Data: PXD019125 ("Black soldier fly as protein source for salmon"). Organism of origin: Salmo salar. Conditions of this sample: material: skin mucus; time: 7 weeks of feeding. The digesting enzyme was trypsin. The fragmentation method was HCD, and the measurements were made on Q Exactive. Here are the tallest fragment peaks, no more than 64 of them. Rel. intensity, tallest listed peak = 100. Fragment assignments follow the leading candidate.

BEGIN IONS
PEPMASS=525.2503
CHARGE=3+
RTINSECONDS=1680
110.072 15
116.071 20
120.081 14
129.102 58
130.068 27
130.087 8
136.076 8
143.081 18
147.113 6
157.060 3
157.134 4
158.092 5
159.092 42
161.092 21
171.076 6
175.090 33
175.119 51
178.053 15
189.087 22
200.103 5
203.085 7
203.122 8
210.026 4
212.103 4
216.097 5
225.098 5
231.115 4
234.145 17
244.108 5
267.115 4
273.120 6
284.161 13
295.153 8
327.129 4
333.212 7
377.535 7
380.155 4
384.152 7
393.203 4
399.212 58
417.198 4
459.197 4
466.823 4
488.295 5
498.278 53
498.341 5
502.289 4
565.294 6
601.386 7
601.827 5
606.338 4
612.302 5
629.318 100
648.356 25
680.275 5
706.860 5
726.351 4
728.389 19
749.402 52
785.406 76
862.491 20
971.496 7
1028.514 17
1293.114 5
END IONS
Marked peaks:
110.072	H immonium
158.092	y(1)-NH3
159.092	W immonium
175.090	a(2)
175.119	y(1)
200.103	int(AQ)
203.085	b(2)
203.122	int(VM-CO)
216.097	int(TN)
225.098	int(SH)
231.115	int(VM)
244.108	int(GW)
273.120	int(TNG)
295.153	y(2)-NH3
393.203	y(7)++
399.212	y(3)
459.197	int(TNGW)
498.278	y(4)
612.302	y(5)-NH3
629.318	y(5)
728.389	y(6)
785.406	y(7)
971.496	y(8)
1028.514	y(9)
What it could be:
  MAQTNGWGVMVSHR [secure]
Mods: none; Elemental formula: C66H104N22O19S2; Explained intensity: 54%; Bonds covered: 9 of 13; Neutral mass: 1572.729 Da; Residues whose order the peaks leave open: M1-A2, Q3-N5, S12-H13